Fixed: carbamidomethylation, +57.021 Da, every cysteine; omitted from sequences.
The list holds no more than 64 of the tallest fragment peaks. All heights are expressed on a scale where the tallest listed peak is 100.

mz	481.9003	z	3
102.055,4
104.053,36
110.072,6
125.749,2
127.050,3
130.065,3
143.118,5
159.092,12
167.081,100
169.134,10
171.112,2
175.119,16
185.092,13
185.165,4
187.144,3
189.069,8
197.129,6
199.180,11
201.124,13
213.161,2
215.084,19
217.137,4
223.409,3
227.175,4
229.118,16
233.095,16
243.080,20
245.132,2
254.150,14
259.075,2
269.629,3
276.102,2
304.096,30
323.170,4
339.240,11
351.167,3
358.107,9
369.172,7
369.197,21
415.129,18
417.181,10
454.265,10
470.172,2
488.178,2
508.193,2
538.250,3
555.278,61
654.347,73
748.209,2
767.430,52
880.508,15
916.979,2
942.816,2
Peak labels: 175.119 [y1], 369.197 [y3], 555.278 [y4], 654.347 [y5], 767.430 [y6], 880.508 [y7], 538.250 [y4-NH3], 269.629 [y4-NH3++], 243.080 [b2-H2O], 358.107 [b3-H2O], 415.129 [b4-H2O], 102.055 [a1], 233.095 [a2], 185.165 [IV-CO internal], 189.069 [GM internal], 199.180 [II-CO internal], 213.161 [IV internal], 217.137 [MI-CO internal], 227.175 [II internal], 245.132 [MI internal], 304.096 [MDG internal], 417.181 [DGMI internal], 104.053 [immonium M], 110.072 [immonium H], 159.092 [immonium W]
Proposed sequence: EMDGMIIVWGHR (confidence 0.99)
Modifications: none
Formula: C63H98N18O17S2
Monoisotopic mass: 1442.6799 Da
Error: -0.6 ppm
Intensity explained: 63%
Cleavages seen: 6 of 11
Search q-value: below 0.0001
Organism: Nitrososphaera viennensis
Residues the ladder does not order: E1-M5, G10-H11

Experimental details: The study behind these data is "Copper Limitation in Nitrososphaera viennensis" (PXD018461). The sample was sourced from Nitrososphaera viennensis EN76. Sample conditions: strain: EN76; material: cells; treatment: copper limitation (TETA chelator); time: 13 days; extract: TRIzol protein extract. Protease for the digest: trypsin. These spectra were measured on Q Exactive Plus. Fragment m/z values are singly charged equivalents where a charge could be assigned, and as recorded otherwise.